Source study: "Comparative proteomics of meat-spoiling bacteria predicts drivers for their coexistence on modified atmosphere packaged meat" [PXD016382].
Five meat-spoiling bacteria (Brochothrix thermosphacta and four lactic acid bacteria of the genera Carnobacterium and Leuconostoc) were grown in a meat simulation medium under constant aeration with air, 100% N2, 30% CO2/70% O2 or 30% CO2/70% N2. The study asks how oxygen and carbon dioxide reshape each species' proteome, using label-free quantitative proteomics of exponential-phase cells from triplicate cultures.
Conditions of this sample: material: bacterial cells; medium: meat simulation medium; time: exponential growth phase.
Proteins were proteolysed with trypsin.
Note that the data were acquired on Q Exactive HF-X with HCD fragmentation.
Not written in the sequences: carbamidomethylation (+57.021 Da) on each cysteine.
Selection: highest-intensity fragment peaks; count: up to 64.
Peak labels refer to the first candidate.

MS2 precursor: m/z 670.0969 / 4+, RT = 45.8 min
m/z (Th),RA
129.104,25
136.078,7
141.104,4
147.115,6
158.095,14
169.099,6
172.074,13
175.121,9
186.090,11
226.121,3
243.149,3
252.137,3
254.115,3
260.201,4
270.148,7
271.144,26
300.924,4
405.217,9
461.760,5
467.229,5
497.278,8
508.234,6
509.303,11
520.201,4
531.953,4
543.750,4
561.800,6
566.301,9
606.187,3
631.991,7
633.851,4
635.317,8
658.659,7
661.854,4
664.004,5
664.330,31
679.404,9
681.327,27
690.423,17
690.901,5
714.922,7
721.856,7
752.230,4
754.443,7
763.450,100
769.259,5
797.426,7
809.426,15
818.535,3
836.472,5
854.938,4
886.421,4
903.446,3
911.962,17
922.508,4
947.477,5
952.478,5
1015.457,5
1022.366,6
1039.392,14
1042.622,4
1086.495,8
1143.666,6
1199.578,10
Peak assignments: y1 +K = 147.115, y2 +I = 260.201, y6 = 690.423, y9 +SHK = 1042.622, y10 +T = 1143.666, y12^2 +TI = 679.404, y13^2 +A = 714.922, y14^2 +P = 763.450, y14^3 = 509.303, b2 +NG = 172.074, b3 +V = 271.144, b9 = 1039.392, y1-H2O = 129.104, y14-H2O^2 = 754.443, b3-NH3 = 254.115, b9-NH3 = 1022.366, a3 = 243.149, PA-CO internal = 141.104, PA internal = 169.099, PAT-H2O internal = 252.137, PAT internal = 270.148, Imm-Y = 136.078
Candidate: NGVYDM(ox)DNNIPATITSHKPGYLIK - 90%
Mods: oxidation on M6; Formula: C118H185N31O38S; Monoisotopic mass: 2676.3218 Da; Intensity explained: 48%; Taxon: Carnobacterium maltaromaticum; Neutral mass: 2676.358 Da; Order not fixed by the main ion series: N1-G2, Y4-N9, T13-I14, S16-K18, P19-L22